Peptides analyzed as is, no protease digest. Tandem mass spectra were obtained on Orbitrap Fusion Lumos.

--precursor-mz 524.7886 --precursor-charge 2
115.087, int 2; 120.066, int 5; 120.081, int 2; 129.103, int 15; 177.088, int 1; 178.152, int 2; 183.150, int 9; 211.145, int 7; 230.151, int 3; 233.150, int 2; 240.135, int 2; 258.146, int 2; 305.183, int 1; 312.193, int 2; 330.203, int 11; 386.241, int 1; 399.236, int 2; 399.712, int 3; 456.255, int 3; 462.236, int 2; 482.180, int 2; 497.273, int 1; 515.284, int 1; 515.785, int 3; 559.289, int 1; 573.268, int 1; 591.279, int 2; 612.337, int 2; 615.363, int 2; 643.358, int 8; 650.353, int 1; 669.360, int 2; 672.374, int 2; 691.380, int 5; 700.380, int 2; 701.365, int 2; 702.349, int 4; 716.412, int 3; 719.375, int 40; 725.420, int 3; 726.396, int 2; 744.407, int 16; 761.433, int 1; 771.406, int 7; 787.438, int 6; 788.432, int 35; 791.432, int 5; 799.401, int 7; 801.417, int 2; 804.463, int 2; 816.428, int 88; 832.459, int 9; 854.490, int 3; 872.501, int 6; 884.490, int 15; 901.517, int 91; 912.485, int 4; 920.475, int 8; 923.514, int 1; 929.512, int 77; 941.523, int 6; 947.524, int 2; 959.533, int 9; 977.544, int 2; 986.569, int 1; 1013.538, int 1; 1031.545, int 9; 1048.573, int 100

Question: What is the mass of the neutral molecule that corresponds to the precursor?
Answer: 1047.563 Da, the result of (m/z minus 1.00728) times 2.

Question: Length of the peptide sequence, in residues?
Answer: Residues: 9.

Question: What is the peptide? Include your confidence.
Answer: KEKEGFPIT
Probability correct: 99%

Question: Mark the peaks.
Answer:
120.066 y1
120.081 imm(F)
183.150 int. PI-CO
211.145 int. PI
230.151 a2
233.150 y2
240.135 b2-H2O
258.146 b2
312.193 y3-H2O
330.203 y3
386.241 b3
399.712 b7-H2O^2
456.255 b8-H2O^2
462.236 int. KEGF
497.273 b4-H2O
515.284 b4
515.785 precursor-H2O^2
691.380 a6
701.365 b6-H2O
702.349 b6-NH3
719.375 b6
788.432 a7
791.432 y7
799.401 b7-NH3
816.428 b7
901.517 a8
912.485 b8-NH3
920.475 y8
929.512 b8
1048.573 precursor
Likely interfering peptide: RELPFTKSA (2+), giving y2 177.088, y3 305.183, b3 399.236, b5 643.358, y6 650.353, b6 744.407, b7 872.501, b8 959.533